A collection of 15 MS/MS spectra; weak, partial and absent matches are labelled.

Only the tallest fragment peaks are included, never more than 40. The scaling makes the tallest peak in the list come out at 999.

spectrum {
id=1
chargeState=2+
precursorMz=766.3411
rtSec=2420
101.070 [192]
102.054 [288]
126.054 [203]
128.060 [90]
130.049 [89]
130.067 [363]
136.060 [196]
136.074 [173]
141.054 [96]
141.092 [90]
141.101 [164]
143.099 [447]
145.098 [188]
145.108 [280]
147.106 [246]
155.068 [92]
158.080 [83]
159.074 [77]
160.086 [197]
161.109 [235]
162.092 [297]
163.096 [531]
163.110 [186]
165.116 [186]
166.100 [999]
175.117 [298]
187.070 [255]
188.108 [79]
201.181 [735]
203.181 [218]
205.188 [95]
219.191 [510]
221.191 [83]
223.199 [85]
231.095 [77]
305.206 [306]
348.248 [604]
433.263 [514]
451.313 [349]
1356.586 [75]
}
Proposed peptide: unassigned

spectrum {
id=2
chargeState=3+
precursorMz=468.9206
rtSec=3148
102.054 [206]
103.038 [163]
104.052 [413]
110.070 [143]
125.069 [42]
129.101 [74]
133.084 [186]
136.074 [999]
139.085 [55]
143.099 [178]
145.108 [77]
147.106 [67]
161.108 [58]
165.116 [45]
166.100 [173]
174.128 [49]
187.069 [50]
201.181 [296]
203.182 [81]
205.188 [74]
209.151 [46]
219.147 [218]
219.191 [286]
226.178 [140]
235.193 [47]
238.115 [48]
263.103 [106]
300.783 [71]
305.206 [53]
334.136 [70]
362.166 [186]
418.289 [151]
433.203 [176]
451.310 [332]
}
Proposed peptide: no confident match

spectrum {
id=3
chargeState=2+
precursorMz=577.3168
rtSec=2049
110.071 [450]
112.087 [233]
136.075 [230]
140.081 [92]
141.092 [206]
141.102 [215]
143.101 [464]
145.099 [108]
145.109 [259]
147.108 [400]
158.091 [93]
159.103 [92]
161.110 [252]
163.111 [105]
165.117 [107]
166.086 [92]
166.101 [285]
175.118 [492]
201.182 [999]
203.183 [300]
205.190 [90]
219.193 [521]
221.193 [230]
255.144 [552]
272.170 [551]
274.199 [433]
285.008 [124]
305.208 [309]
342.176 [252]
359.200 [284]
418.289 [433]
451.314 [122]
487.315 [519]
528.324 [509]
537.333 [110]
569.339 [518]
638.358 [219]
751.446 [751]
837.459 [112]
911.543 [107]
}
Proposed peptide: [+304.2054]-LS[+79.9663]PISPR (prob. 45%) or [+304.2054]-LS[+79.9663]PLSPR (prob. 45%)
Mass alone cannot separate the I and L versions.
Fragment assignments, assuming the first: 112.087 (Imm-R-NH3), 158.091 (y1-NH3), 175.118 (y1), 255.144 (y2-NH3), 272.170 (y2), 305.208 (whole tag), 342.176 (y3-NH3), 359.200 (y3), 418.289 (b1), 487.315 (b2-H3PO4), 528.324 (prec-H3PO4^2+), 569.339 (y5), 638.358 (y6-H3PO4)

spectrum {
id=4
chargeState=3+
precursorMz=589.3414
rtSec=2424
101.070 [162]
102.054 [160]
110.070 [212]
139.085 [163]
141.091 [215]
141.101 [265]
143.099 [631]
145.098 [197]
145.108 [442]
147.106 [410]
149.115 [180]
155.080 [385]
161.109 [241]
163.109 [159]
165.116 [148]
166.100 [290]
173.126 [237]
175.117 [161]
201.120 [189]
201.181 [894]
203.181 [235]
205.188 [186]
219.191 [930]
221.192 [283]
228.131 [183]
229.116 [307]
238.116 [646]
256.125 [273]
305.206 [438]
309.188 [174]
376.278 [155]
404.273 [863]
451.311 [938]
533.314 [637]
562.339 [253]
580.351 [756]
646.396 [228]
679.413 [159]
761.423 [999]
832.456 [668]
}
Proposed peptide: [+304.2054]-VELDAPGTVEK[+304.2054] (prob. 98%)
Modifications: an iTRAQ 8-plex tag on the N-terminus and an iTRAQ 8-plex tag on K11
Monoisotopic mass: 1765.0083 Da
Error: -3.3 ppm
Matched intensity: 48%
Stretches of unproven order: P6-T8
Fragment assignments: 102.054 (Imm-E), 238.116 (internal PGT-H2O), 256.125 (internal PGT), 305.206 (whole tag), 376.278 (a1), 404.273 (b1), 451.311 (y1), 533.314 (b2), 562.339 (y2-H2O), 580.351 (y2), 646.396 (b3), 679.413 (y3), 761.423 (b4), 832.456 (b5)

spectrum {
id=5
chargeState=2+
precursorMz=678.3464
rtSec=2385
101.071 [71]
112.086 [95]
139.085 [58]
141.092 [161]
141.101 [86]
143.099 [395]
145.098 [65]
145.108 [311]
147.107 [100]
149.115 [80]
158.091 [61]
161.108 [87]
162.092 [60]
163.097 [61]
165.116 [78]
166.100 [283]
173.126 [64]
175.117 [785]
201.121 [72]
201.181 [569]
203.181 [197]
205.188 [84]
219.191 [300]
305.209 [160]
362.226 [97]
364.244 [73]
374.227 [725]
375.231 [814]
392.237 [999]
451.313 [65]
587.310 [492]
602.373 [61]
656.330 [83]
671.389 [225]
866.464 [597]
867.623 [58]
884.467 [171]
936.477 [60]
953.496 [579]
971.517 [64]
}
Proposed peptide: [+304.2054]-SPIS[+79.9663]PDSLR (prob. 80%)
Fragment assignments: 112.086 (Imm-R-NH3), 158.091 (y1-NH3), 173.126 (internal SL-CO), 175.117 (y1), 201.121 (internal SL), 305.209 (whole tag), 364.244 (a1), 375.231 (y3), 392.237 (b1), 587.310 (y5), 602.373 (b3), 656.330 (y6-H3PO4), 671.389 (b4-H3PO4), 866.464 (y8-H3PO4)

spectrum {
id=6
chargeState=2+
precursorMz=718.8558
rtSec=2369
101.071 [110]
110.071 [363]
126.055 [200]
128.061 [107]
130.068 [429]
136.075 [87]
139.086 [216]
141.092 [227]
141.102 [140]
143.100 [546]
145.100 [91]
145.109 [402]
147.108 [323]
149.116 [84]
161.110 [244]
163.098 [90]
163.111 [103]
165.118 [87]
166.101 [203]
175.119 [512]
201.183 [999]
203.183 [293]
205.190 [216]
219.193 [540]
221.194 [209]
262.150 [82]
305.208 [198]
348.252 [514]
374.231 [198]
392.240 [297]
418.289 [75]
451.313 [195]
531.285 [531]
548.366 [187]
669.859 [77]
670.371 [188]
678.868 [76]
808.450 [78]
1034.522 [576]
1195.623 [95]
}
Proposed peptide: [+304.2054]-SFSLS[+79.9663]PTASR (prob. 55%) or [+304.2054]-SFS[+79.9663]LSPTASR (prob. 10%) or [+304.2054]-S[+79.9663]FSLSPTASR (prob. 5%)
The peaks do not settle the modification site.
Fragment assignments, assuming the first: 175.119 (y1), 262.150 (y2), 392.240 (b1), 531.285 (y5), 669.859 (prec-H3PO4^2+), 808.450 (b5-H3PO4)

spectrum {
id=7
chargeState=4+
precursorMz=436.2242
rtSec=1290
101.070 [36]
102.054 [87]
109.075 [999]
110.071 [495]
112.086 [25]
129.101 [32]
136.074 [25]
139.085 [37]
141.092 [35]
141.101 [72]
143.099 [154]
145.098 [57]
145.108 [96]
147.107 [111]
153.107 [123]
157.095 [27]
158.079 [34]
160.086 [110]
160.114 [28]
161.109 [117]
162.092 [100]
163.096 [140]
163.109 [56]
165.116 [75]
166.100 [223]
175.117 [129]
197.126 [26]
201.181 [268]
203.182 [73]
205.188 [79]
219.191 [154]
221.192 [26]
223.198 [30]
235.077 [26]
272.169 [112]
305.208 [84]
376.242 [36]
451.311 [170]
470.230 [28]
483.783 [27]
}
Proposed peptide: unassigned

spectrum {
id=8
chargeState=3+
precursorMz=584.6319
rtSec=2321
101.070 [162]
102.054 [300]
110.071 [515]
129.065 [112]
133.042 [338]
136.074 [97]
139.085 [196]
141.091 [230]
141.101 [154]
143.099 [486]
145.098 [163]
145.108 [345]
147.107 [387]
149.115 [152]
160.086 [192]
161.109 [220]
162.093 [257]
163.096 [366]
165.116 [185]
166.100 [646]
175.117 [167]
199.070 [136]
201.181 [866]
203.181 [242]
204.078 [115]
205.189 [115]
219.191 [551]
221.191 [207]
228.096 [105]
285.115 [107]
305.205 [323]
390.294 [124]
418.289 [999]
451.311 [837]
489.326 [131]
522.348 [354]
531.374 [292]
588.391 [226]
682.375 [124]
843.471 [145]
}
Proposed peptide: [+304.2054]-ILGGS[+79.9663]EEC[+57.0215]AK[+304.2054] (prob. 85%)
Modifications: an iTRAQ 8-plex tag on the N-terminus, phosphorylation on S5, carbamidomethylation on C8 and an iTRAQ 8-plex tag on K10
Monoisotopic mass: 1750.8786 Da
Error: -2.7 ppm
Matched intensity: 35%
Stretches of unproven order: G4-E7
Fragment assignments: 102.054 (Imm-E), 133.042 (Imm-C(cam)), 305.205 (whole tag), 390.294 (a1), 418.289 (b1), 451.311 (y1), 522.348 (y2), 531.374 (b2), 588.391 (b3), 682.375 (y3), 843.471 (b6-H3PO4)

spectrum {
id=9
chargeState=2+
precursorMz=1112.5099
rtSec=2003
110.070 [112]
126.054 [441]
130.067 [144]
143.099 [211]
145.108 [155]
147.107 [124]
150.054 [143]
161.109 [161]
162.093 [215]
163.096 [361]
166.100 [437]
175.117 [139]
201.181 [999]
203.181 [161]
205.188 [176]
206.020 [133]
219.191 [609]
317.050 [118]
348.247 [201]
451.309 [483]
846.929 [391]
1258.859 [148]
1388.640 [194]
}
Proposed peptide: not identified

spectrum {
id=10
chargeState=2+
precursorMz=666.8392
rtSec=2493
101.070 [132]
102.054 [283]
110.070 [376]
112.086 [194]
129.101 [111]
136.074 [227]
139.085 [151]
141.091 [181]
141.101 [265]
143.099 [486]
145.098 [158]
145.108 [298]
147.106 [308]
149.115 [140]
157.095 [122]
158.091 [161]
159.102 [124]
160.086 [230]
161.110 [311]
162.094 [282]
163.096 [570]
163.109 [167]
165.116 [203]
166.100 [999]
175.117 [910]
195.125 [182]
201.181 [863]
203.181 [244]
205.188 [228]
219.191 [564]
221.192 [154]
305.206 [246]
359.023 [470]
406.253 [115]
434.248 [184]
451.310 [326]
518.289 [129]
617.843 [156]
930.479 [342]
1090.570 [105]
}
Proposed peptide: unassigned

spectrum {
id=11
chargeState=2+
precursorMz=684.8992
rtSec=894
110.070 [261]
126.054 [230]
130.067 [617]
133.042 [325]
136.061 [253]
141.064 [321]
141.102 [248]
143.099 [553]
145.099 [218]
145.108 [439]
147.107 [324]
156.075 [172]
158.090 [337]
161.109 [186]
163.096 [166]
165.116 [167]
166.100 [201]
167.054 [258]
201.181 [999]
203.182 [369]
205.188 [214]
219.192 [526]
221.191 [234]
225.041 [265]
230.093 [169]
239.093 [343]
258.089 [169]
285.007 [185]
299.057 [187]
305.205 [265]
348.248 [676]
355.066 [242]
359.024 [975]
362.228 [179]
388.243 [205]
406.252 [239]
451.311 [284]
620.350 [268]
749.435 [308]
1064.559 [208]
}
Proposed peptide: unassigned

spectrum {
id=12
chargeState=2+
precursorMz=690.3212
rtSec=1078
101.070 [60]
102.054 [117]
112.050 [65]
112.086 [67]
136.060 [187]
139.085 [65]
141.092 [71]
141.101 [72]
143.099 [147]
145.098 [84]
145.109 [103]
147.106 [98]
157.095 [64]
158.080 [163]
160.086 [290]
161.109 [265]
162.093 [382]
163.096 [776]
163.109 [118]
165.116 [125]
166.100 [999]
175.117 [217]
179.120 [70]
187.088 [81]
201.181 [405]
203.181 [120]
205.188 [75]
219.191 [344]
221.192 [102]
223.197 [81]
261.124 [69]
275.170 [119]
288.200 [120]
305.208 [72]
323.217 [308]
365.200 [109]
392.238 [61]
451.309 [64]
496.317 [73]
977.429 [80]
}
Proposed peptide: [+304.2054]-STS[+79.9663]SSEELR (prob. 10%) or [+304.2054]-ST[+79.9663]SSSEELR (prob. 10%) or [+304.2054]-STSS[+79.9663]SEELR (prob. 5%) or [+304.2054]-STSSS[+79.9663]EELR (prob. 5%)
The peaks do not settle the modification site.
Fragment assignments, assuming the first: 102.054 (Imm-E), 112.086 (Imm-R-NH3), 175.117 (y1), 288.200 (y2), 392.238 (b1)

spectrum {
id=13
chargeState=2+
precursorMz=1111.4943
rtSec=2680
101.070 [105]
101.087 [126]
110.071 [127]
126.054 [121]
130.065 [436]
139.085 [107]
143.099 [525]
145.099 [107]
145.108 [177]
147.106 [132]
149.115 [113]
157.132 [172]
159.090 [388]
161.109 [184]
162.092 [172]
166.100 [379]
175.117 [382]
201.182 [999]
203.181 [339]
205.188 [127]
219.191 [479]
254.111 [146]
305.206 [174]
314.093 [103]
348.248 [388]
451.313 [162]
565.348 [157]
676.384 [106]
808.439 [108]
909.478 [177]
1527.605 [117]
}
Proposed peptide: unknown

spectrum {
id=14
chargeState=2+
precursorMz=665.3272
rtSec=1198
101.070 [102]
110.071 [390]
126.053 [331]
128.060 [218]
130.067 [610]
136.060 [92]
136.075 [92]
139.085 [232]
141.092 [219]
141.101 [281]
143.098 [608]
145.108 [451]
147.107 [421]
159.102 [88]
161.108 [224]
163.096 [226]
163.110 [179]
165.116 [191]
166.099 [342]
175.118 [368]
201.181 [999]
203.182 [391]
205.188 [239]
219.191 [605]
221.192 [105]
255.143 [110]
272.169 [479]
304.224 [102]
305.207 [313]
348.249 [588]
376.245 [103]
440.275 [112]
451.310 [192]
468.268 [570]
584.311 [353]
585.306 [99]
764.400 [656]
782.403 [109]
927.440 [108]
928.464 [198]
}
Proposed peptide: [+304.2054]-YPT[+79.9663]PQSPR (prob. 70%) or [+304.2054]-YPTPQS[+79.9663]PR (prob. 5%)
The peaks do not settle the modification site.
Fragment assignments, assuming the first: 101.070 (Imm-Q), 136.075 (Imm-Y), 175.118 (y1), 255.143 (y2-NH3), 272.169 (y2), 440.275 (a1), 468.268 (b1), 584.311 (y5), 764.400 (y7-H3PO4)

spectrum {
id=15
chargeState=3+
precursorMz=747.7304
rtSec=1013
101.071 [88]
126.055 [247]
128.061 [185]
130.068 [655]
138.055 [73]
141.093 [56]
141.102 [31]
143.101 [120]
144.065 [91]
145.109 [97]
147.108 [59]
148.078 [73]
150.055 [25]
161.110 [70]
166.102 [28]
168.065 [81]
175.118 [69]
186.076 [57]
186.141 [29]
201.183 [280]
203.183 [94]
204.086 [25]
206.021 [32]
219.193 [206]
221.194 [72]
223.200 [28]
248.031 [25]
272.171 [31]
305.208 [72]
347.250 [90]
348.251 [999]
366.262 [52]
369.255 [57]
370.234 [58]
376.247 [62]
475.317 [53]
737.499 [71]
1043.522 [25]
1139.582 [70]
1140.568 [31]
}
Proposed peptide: unidentified

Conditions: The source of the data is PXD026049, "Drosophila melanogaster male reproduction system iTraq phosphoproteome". The sample analysed here came from Drosophila melanogaster. The study asks how Wolbachia (wMel) infection changes the phosphoproteome of the male reproductive system of Drosophila melanogaster, in relation to spermatogenesis. Male reproductive systems from Wolbachia-infected flies and uninfected (Wolbachia-free) flies were compared in three biological replicates each using iTRAQ labelling and phosphopeptide enrichment. Experimental condition: material: male reproductive system (testis, accessory gland, ejaculatory duct, ejaculatory bulb); extract: TiO2 phosphopeptide enrichment; mixed conditions: Wolbachia wMel-infected and uninfected males, 3 replicates each. The digestion used trypsin. Fragmentation was carried out by HCD, with Q Exactive HF as the instrument.